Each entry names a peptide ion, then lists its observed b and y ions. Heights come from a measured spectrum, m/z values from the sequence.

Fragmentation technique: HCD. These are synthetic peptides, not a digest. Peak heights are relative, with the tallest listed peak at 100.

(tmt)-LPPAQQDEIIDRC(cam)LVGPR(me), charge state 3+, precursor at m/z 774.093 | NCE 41
[172.108, 11] <y(3)(2+)>;[189.135, 25] <y(1)>;[286.187, 8] <y(2)>;[343.209, 15] <y(3)>;[343.254, 100] <b(1)>;
[436.250, 33] <y(7)(2+)>;[440.307, 11] <b(2)>;[442.277, 9] <y(4)>;[493.764, 2] <y(8)(2+)>;[550.306, 4] <y(9)(2+)>;
[555.361, 6] <y(5)>;[606.848, 11] <y(10)(2+)>;[608.397, 17] <b(4)>;[671.369, 30] <y(11)(2+)>;[715.392, 11] <y(6)>;
[728.882, 5] <y(12)(2+)>;[736.456, 7] <b(5)>;[792.912, 4] <y(13)(2+)>;[856.941, 3] <y(14)(2+)>;[871.493, 9] <y(7)>;
[892.460, 9] <y(15)(2+)>;[940.986, 18] <y(16)(2+)>;[979.541, 3] <b(7)>;[989.535, 33] <b(15)(2+)>

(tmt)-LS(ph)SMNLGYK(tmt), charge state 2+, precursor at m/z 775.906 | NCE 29
[343.254, 100] <b(1)>;[376.276, 100] <y(1)>;[510.253, 34] <b(2)>;[539.339, 29] <y(2)>;[596.361, 86] <y(3)>;
[597.285, 5] <b(3)>;[709.445, 44] <y(4)>;[728.325, 16] <b(4)>;[823.488, 43] <y(5)>;[842.368, 18] <b(5)>;
[954.528, 24] <y(6)>;[955.452, 22] <b(6)>;[1012.474, 5] <b(7)>;[1041.560, 71] <y(7)>;[1175.537, 9] <b(8)>;
[1208.558, 9] <y(8)>

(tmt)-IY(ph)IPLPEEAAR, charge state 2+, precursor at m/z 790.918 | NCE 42
[175.119, 82] <y(1)>;[246.156, 13] <y(2)>;[317.193, 48] <y(3)>;[336.669, 1] <y(6)(2+)>;[343.254, 87] <b(1)>;
[446.236, 43] <y(4)>;[575.278, 3] <y(5)>;[586.284, 100] <b(2)>;[672.331, 83] <y(6)>;[699.368, 79] <b(3)>;
[785.415, 7] <y(7)>;[796.421, 12] <b(4)>;[882.468, 77] <y(8)>;[909.505, 44] <b(5)>;[995.552, 14] <y(9)>;
[1135.600, 1] <b(7)>;[1238.582, 8] <y(10)>

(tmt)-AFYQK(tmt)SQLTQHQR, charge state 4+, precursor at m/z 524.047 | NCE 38
[175.119, 25] <y(1)>;[220.622, 14] <y(3)(2+)>;[284.651, 2] <y(4)(2+)>;[301.207, 19] <b(1)>;[303.178, 28] <y(2)>;
[335.175, 8] <y(5)(2+)>;[391.717, 4] <y(6)(2+)>;[440.236, 56] <y(3)>;[448.276, 95] <b(2)>;[548.831, 100] <b(5)(2+)>;
[568.295, 48] <y(4)>;[592.347, 59] <b(6)(2+)>;[611.339, 51] <b(3)>;[640.356, 3] <b(12)(3+)>;[656.377, 89] <b(7)(2+)>;
[669.343, 75] <y(5)>;[677.891, 13] <y(9)(2+)>;[712.919, 14] <b(8)(2+)>;[739.398, 8] <b(4)>;[741.921, 6] <y(10)(2+)>;
[763.443, 9] <b(9)(2+)>;[782.427, 28] <y(6)>;[827.472, 3] <b(10)(2+)>;[910.485, 5] <y(7)>;[997.517, 6] <y(8)>

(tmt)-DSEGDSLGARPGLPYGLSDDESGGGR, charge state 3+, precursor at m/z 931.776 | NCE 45
[175.119, 46] <y(1)>;[232.140, 8] <y(2)>;[289.162, 11] <y(3)>;[345.197, 62] <b(1)>;[346.183, 20] <y(4)>;
[432.229, 23] <b(2)>;[433.215, 59] <y(5)>;[561.272, 29] <b(3)>;[562.258, 82] <y(6)>;[609.302, 6] <b(10)(2+)>;
[618.293, 16] <b(4)>;[677.285, 47] <y(7)>;[686.339, 6] <b(12)(2+)>;[733.320, 100] <b(5)>;[742.881, 10] <b(13)(2+)>;
[820.352, 48] <b(6)>;[872.939, 3] <b(15)(2+)>;[879.344, 11] <y(9)>;[901.450, 7] <b(16)(2+)>;[933.436, 12] <b(7)>;
[990.458, 19] <b(8)>;[992.428, 4] <y(10)>;[1031.003, 2] <y(21)(2+)>;[1049.449, 12] <y(11)>;[1061.495, 7] <b(9)>;
[1117.028, 2] <y(23)(2+)>;[1212.513, 7] <y(12)>;[1309.566, 14] <y(13)>;[1422.650, 1] <y(14)>;[1479.671, 2] <y(15)>;
[1576.724, 5] <y(16)>

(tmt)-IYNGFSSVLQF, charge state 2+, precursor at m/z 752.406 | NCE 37
[166.086, 11] <y(1)>;[294.145, 8] <y(2)>;[343.254, 17] <b(1)>;[407.229, 2] <y(3)>;[506.318, 16] <b(2)>;
[620.361, 18] <b(3)>;[677.382, 100] <b(4)>;[824.450, 42] <b(5)>;[911.482, 40] <b(6)>;[998.514, 98] <b(7)>;
[1097.583, 45] <b(8)>;[1210.667, 14] <b(9)>

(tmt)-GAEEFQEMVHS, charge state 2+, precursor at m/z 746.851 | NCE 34
[243.109, 100] <y(2)>;[287.192, 2] <b(1)>;[342.177, 12] <y(3)>;[358.229, 4] <b(2)>;[473.218, 5] <y(4)>;
[487.271, 11] <b(3)>;[616.314, 40] <b(4)>;[694.329, 9] <b(10)(2+)>;[763.382, 27] <b(5)>;[891.441, 21] <b(6)>;
[1020.484, 61] <b(7)>;[1151.524, 54] <b(8)>;[1250.592, 37] <b(9)>

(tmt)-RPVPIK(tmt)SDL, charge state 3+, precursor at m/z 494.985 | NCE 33
[132.102, 1] <y(1)>;[193.639, 3] <b(1)(2+)>;[247.129, 1] <y(2)>;[291.700, 4] <b(3)(2+)>;[340.226, 2] <b(4)(2+)>;
[386.271, 2] <b(1)>;[396.768, 2] <b(5)(2+)>;[451.281, 100] <y(6)(2+)>;[575.397, 2] <b(6)(2+)>;[582.393, 1] <b(3)>;
[691.419, 3] <y(4)>;[901.556, 3] <y(6)>